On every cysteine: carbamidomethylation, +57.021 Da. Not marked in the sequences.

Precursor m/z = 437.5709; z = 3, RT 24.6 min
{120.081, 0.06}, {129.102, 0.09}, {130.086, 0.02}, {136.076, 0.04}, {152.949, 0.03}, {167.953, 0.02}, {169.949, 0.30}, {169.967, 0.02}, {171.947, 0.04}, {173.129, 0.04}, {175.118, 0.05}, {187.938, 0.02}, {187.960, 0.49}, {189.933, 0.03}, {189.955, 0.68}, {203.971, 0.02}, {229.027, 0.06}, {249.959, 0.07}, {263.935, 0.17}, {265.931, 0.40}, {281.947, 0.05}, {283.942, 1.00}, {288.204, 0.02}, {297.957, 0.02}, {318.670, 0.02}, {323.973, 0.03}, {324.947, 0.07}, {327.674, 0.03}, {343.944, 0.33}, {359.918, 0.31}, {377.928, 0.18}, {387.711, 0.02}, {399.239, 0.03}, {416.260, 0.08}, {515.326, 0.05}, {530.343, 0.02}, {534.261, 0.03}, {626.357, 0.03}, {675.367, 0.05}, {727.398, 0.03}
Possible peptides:
- KHLEQCVQLR [90%]
Modifications: only the fixed ones; Monoisotopic mass: 1309.6925 Da; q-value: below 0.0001; Residues whose order the peaks leave open: K1-Q5
What each peak is:
| m/z | ion |
|---|---|
| 416.260 | y3+ |
| 175.118 | y1+ |
| 675.367 | y5+ |
| 515.326 | y4+ |
| 399.239 | y3-NH3+ |
| 288.204 | y2+ |

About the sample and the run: Species of origin: Homo sapiens. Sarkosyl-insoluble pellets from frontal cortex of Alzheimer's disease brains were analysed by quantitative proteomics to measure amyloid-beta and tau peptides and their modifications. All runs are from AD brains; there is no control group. The sample: material: frontal cortex; clinical group: Alzheimer's disease. Proteolysis: trypsin. These are HCD spectra acquired on Orbitrap Eclipse.